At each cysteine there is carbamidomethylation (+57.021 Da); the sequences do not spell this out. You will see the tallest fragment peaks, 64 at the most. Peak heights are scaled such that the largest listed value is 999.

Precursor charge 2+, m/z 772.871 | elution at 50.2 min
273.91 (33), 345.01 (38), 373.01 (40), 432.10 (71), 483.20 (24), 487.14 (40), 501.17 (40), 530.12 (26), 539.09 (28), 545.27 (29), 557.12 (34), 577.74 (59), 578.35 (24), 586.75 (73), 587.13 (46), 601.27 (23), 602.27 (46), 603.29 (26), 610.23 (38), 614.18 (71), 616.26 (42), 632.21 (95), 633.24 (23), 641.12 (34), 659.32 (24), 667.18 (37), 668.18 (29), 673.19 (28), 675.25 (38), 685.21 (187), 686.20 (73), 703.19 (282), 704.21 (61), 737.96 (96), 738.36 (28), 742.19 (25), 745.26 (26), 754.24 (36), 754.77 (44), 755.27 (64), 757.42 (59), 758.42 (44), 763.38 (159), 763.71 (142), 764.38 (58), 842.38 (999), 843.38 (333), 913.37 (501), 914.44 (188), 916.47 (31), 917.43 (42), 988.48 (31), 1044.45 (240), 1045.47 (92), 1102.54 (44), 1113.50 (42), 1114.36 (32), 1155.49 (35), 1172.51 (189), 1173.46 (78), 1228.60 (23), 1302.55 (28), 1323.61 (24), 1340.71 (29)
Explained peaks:
b3	273.91
y4	432.10
b5-18	483.20
b5	501.17
y5	545.27
y11(2+)	586.75
b6-18	614.18
y6	616.26
b6	632.21
b6 13C	633.24
a7	675.25
b7-18	685.21
b7	703.19
b7 13C	704.21
y7	745.26
precursor-18(2+)	763.71
y8	842.38
y8 13C	843.38
y9	913.37
y9 13C	914.44
y10	1044.45
y10 13C	1045.47
b11	1113.50
b11 13C	1114.36
y11-17	1155.49
y11	1172.51
y11 13C	1173.46
b12	1228.60
ID: TDGVQMAPEAIDAAR
Certainty: confident
PTMs: none; Theoretical neutral mass: 1543.7301 Da; Explained intensity: 72%; Bonds covered: 10 of 14; Precursor neutral mass: 1543.727 Da

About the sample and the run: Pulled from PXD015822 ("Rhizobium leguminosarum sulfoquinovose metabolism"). Taxonomy: Rhizobium cf. leguminosarum. The sample: material: whole cell lysate; treatment: sulfoquinovose. Protein digestion was performed with trypsin. The fragmentation method was CID, and the measurements were made on LTQ Orbitrap Elite. The fragment scans are low resolution (about ±0.5 m/z).